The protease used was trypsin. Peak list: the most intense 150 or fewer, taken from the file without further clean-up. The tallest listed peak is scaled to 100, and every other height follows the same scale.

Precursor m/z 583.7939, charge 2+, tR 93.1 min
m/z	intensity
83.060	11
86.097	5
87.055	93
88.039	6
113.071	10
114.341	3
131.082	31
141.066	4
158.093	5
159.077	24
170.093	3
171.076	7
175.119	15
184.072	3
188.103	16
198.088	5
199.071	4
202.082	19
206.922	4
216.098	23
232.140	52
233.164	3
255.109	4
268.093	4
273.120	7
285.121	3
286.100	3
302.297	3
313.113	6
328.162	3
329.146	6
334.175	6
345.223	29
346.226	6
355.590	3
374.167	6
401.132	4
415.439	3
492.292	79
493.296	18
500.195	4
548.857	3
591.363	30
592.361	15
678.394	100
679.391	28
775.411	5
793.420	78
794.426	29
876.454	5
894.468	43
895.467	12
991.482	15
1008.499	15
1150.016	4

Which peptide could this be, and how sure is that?
ASNTDSVFIGR
Estimated confidence: 99%

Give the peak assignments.
* 86.097 = immonium L/I
* 87.055 = immonium N
* 88.039 = immonium D
* 131.082 = a2
* 141.066 = b2-H2O
* 158.093 = y1-NH3
* 159.077 = b2
* 175.119 = y1
* 184.072 = int(SN-H2O)
* 188.103 = int(NT-CO)
* 198.088 = int(NT-H2O)
* 202.082 = int(SN)
* 216.098 = int(NT)
* 232.140 = y2
* 255.109 = b3-H2O
* 273.120 = b3
* 334.175 = int(SVF)
* 345.223 = y3
* 346.226 = y3 iso1
* 374.167 = b4
* 492.292 = y4
* 493.296 = y4 iso1
* 591.363 = y5
* 592.361 = y5 iso1
* 678.394 = y6
* 679.391 = y6 iso1
* 775.411 = y7-H2O
* 793.420 = y7
* 794.426 = y7 iso1
* 876.454 = y8-H2O
* 894.468 = y8
* 895.467 = y8 iso1
* 991.482 = y9-NH3

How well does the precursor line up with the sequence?
With a calculated m/z of 583.7937, the error comes to +0.4 ppm.